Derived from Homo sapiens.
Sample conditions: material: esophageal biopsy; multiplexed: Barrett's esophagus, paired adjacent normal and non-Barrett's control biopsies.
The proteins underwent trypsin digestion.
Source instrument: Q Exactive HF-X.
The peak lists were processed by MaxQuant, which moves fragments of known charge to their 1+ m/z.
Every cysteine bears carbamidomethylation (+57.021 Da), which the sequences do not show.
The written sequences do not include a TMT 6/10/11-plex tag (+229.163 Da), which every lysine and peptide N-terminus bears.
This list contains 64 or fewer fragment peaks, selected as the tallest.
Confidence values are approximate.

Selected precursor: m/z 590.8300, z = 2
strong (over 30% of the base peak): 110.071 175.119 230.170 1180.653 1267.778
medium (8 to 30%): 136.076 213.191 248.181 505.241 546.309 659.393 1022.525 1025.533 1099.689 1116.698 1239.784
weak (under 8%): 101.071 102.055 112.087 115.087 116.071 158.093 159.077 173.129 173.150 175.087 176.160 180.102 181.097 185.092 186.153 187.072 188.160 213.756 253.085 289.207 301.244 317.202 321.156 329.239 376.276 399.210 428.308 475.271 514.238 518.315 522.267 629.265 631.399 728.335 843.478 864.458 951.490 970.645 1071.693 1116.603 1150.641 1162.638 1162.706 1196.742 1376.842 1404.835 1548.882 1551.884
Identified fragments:
112.087 → immonium R-NH3
136.076 → immonium Y
158.093 → y1-NH3
175.119 → y1
230.170 → intact tag
289.207 → a1
317.202 → b1
321.156 → y2-NH3
475.271 → b3
505.241 → y4-NH3
518.315 → a4
522.267 → y4
546.309 → b4
631.399 → a5
659.393 → b5
843.478 → b7
864.458 → y8
1180.653 → precursor
Top candidate: SGTALPSYR
Confidence: 99%
Not ruled out: none found
Theoretical neutral mass: 1179.6451 Da | Intensity explained: 46% | Organism: Homo sapiens | Order not shown by the fragments: G2-T3, P6-S7